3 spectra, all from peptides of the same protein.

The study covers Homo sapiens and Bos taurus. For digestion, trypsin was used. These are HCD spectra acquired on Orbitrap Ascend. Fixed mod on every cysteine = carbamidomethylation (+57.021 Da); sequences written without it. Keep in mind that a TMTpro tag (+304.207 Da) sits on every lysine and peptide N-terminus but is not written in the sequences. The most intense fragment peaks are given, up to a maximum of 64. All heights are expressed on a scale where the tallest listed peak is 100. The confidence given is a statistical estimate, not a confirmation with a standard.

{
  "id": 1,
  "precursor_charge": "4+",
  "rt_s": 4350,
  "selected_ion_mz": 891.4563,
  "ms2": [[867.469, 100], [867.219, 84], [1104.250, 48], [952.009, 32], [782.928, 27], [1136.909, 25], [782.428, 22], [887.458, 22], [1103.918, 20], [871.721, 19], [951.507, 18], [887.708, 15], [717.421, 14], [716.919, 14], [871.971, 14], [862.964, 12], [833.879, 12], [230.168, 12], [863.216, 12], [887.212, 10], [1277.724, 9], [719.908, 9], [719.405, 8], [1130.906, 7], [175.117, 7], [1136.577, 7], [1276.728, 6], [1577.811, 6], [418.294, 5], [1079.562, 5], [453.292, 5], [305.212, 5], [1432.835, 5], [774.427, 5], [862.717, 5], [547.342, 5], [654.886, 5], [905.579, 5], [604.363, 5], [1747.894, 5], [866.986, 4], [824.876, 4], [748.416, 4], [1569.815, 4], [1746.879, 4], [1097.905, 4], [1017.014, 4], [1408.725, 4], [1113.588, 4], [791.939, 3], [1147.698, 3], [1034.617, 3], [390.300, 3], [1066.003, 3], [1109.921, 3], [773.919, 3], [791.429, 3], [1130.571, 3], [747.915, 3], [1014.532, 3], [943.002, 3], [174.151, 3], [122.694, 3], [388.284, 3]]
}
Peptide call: IKNENTEGS(+79.97)PQEDGVELEGLKQR
Estimated confidence: 0.99
Alternative assignments: none close
Labelled peaks: y1 = 175.117 | cleaved tag = 305.212 | a1 = 390.300 | b1 = 418.294 | y5^2+ = 453.292 | b4^2+ = 547.342 | b5^2+ = 604.363 | b6^2+ = 654.886 | y10^2+ = 716.919 | y10^2+ 13C = 717.421 | b7^2+ = 719.405 | b7^2+ 13C = 719.908 | b8^2+ = 747.915 | b8^2+ 13C = 748.416 | y11^2+ = 774.427 | b9-H3PO4^2+ = 782.428 | b9-H3PO4^2+ 13C = 782.928 | precursor-NH3^4+ = 887.212 | precursor-NH3^4+ 13C = 887.458 | precursor-NH3^4+ 13C2 = 887.708 | y5 = 905.579 | y14-NH3^2+ = 943.002 | y14^2+ = 951.507 | y14^2+ 13C = 952.009 | y16-H3PO4^2+ = 1014.532 | b13-H3PO4^2+ = 1017.014 | y6 = 1034.617 | b13^2+ = 1066.003 | y7 = 1147.698 | y10 = 1432.835

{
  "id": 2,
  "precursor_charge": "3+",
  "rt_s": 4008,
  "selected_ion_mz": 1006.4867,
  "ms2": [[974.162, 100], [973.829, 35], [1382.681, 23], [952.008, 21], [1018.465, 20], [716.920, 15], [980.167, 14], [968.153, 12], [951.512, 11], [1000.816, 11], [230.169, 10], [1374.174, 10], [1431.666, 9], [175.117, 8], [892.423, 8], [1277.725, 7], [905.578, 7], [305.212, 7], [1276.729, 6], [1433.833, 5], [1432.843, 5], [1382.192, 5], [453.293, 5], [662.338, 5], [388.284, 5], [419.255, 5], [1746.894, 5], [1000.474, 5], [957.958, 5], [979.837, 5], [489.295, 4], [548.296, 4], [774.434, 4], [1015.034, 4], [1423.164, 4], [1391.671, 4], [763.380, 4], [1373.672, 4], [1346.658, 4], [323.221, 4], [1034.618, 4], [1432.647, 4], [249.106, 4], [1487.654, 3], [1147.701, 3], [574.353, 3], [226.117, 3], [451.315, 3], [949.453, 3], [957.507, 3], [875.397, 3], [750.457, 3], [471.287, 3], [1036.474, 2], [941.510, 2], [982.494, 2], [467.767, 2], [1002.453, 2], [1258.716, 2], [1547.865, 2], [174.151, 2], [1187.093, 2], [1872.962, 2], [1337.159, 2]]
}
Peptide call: NENTEGS(+79.97)PQEDGVELEGLKQR
Estimated confidence: 0.99
Alternative assignments: none close
Labelled peaks: y1 = 175.117 | cleaved tag = 305.212 | b1 = 419.255 | y5^2+ = 453.293 | b2 = 548.296 | y7^2+ = 574.353 | b3 = 662.338 | y10^2+ = 716.920 | b4 = 763.380 | y11^2+ = 774.434 | b5-NH3 = 875.397 | b5 = 892.423 | y5 = 905.578 | b6 = 949.453 | y14^2+ = 951.512 | y14^2+ 13C = 952.008 | precursor-H3PO4^3+ = 973.829 | precursor-H3PO4^3+ 13C = 974.162 | precursor-H2O^3+ = 1000.474 | precursor-NH3^3+ = 1000.816 | b7-H3PO4 = 1018.465 | y6 = 1034.618 | y7 = 1147.701 | y10 = 1432.843 | b11-H3PO4 = 1487.654 | y11 = 1547.865

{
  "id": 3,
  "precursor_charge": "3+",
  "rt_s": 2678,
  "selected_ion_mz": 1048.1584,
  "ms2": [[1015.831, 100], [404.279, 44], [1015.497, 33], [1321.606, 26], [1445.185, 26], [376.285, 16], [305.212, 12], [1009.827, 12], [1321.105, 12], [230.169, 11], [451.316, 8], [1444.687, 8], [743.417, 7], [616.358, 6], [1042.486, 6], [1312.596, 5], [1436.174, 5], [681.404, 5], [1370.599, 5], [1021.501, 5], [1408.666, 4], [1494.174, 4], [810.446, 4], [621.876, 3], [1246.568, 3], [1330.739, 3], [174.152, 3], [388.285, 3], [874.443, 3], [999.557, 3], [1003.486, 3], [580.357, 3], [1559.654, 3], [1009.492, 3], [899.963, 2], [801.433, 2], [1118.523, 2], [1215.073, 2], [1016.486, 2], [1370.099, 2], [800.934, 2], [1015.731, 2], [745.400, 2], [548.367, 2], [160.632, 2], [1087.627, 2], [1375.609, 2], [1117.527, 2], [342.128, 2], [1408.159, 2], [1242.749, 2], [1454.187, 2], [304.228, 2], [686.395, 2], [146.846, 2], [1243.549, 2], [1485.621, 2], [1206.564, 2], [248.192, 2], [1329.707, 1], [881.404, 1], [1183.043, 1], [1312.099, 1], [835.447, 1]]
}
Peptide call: VPDEEENEES(+79.97)DNEKETEK
Estimated confidence: 0.99
Alternative assignments: none close
Labelled peaks: cleaved tag = 305.212 | int. PDE = 342.128 | a1 = 376.285 | b1 = 404.279 | y1 = 451.316 | y2 = 580.357 | b3 = 616.358 | y5^2+ = 621.876 | y3 = 681.404 | y6^2+ = 686.395 | y7^2+ = 743.417 | b4 = 745.400 | y8^2+ = 800.934 | y8^2+ 13C = 801.433 | y4 = 810.446 | y9-H3PO4^2+ = 835.447 | b5 = 874.443 | y10-H3PO4^2+ = 899.963 | b6 = 1003.486 | precursor-H3PO4^3+ = 1015.497 | precursor-H3PO4^3+ 13C = 1015.831 | y12-H3PO4^2+ = 1021.501 | precursor-NH3^3+ = 1042.486 | b7 = 1117.527 | b7 13C = 1118.523 | y15-H3PO4^2+ = 1215.073 | y5 = 1242.749 | b8 = 1246.568 | y17-H3PO4^2+ = 1321.105 | y17-H3PO4^2+ 13C = 1321.606 | y17^2+ = 1370.099 | y17^2+ 13C = 1370.599 | b9 = 1375.609 | b11-H3PO4 = 1559.654

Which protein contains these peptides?
DNA topoisomerase 2-alpha (TOP2A, P11388, Homo sapiens).